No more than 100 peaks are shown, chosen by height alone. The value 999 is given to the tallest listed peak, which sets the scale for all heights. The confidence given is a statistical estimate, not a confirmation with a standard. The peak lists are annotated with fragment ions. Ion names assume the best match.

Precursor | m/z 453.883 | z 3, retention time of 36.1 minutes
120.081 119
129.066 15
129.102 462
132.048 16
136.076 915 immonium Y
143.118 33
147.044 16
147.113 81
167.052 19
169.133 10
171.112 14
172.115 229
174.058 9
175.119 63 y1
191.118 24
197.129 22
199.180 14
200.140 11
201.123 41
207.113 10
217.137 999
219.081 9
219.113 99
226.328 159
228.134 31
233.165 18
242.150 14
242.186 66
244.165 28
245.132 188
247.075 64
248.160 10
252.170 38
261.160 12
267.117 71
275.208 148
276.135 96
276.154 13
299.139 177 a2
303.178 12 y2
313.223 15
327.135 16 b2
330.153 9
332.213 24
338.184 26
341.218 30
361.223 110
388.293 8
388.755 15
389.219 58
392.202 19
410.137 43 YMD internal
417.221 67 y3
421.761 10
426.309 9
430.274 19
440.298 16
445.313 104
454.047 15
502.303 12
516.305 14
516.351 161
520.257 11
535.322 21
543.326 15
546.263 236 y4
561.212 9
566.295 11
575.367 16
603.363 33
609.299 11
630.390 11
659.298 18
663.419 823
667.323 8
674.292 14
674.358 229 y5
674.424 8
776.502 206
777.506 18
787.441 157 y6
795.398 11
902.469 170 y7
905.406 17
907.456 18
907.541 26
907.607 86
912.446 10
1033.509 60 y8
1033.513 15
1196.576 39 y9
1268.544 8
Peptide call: YYMDLKENQR [confident, 99%]
Mods: none; Chemical formula: C59H90N16O19S; Theoretical neutral mass: 1358.6289 Da; Intensity explained: 29%; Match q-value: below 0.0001; Measured neutral mass: 1358.627 Da; Residues the ladder does not order: none

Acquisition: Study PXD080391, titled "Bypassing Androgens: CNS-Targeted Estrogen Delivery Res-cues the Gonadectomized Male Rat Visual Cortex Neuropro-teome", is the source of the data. Taxonomy: Rattus norvegicus. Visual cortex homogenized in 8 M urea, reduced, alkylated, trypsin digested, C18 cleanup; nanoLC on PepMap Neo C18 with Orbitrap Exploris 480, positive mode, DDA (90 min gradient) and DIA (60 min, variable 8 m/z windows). Recorded for this sample: strain: Brown Norway; material: visual cortex; treatment: orchiectomy. Digestion of the proteins employed trypsin. The instrument was Orbitrap Exploris 480.